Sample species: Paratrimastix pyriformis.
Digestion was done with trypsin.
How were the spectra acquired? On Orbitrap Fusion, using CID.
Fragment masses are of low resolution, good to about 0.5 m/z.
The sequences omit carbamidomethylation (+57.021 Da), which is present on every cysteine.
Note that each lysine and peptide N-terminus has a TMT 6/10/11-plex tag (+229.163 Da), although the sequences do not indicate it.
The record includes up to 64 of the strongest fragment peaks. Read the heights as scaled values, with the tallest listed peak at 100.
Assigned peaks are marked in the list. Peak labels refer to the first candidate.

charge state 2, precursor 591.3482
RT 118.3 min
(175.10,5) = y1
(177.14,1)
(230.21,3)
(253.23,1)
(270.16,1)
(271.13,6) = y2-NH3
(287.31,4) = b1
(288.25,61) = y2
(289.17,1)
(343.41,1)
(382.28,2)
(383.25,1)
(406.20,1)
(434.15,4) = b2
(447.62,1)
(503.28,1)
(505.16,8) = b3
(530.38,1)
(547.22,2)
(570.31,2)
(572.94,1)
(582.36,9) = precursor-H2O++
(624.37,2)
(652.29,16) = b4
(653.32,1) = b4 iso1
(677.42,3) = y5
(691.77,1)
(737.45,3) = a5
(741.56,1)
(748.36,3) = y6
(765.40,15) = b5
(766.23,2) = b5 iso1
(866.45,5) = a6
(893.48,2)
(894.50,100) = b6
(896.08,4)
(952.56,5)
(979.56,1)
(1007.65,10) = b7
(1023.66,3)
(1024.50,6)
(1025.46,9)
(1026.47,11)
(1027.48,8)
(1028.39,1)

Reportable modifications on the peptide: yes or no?
Nope.

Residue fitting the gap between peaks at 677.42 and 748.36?
Taking the difference yields 70.94, in agreement with alanine (A), residue mass 71.04.

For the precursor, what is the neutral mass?
1180.682 Da, calculated as (m/z − 1.00728) × 2.

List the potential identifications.
GFAFIELR - very strong

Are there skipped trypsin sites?
No missed sites.

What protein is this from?
Splicing factor U2AF 50 kDa subunit (PAPYR_10408, A0ABQ8UD87), residues 286 to 293.

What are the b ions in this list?
b1, b2, b3, b4, b5, b6 and b7.